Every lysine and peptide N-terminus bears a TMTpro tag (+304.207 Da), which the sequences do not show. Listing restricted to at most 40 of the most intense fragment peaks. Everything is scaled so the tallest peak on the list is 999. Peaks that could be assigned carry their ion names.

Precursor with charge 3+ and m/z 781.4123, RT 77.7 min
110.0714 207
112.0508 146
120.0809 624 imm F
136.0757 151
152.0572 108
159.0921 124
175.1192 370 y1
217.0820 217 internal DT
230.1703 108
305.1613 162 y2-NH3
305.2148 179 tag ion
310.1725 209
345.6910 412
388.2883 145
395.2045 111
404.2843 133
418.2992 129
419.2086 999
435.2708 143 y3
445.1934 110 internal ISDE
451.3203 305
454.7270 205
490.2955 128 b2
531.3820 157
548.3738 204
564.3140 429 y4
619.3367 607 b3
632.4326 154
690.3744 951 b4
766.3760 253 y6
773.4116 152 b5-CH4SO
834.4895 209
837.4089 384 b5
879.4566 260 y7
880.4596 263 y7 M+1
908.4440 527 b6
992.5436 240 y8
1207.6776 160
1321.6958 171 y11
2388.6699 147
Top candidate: ANEAM(ox)AIDTLLISDELFR
Confidence in the match: 0.99
Modified residues: oxidation on M5
Chemical formula: C96[13C]7H169N23[15N]2O34S
Monoisotopic mass: 2341.2160 Da
From protein: Protein pelota homolog (PELO, Q9BRX2)
Taxon: Homo sapiens

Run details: Taxonomy: Homo sapiens. Experimental condition: strain: LNCaP; material: nuclear lysate. The digest was prepared with trypsin. For these measurements the instrument was Orbitrap Exploris 480 and fragmentation was done by HCD.